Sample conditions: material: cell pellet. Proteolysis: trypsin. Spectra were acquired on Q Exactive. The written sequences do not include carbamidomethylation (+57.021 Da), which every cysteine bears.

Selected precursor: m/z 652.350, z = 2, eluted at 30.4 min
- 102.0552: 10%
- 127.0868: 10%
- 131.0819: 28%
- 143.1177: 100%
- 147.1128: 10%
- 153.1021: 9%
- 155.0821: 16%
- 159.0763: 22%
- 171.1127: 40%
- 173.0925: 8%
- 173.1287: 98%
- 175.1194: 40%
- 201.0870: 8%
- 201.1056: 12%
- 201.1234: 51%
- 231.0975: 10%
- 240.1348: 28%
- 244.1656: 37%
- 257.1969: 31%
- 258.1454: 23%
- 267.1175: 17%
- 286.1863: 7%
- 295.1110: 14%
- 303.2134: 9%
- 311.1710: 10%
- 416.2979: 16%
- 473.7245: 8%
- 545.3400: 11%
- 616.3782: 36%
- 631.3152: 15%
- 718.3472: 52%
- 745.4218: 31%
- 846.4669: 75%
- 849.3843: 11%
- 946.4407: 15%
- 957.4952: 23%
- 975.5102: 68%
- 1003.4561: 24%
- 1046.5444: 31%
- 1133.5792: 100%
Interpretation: GISAETEAELKR
P(correct): 0.99
Mods: none
Calculated monoisotopic mass: 1302.6779 Da
Backbone bonds with an ion: 10 of 11
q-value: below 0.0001
Protein match: Asparagine--tRNA ligase (asnS, A0AAE6M6Y3)
Protein positions: 56-67
Precursor neutral mass: 1302.685 Da
Stretches of unproven order: G1-I2
Identified fragments:
a2: 143.1177
y10: 1133.5792
y7: 846.4669
y8: 975.5102
y1: 175.1194
b2: 171.1127
y5: 616.3782
y9: 1046.5444
y6: 745.4218
SA-CO internal: 131.0819
b3-H2O: 240.1348
b3: 258.1454
y8-H2O: 957.4952
SA internal: 159.0763
y3: 416.2979
y4: 545.3400
Imm-E: 102.0552
b4-H2O: 311.1710
ET internal: 231.0975
y2: 303.2134
b2-H2O: 153.1021
AE internal: 201.0870
AE-CO internal: 173.0925
y2-NH3: 286.1863
Further peaks fit a co-eluting peptide: SIVGPMSGGNQQK/2 at m/z 651.83, with y1 147.1128, b2 201.1234, y6 631.3152, y7 718.3472, y8 849.3843, y9 946.4407, y10 1003.4561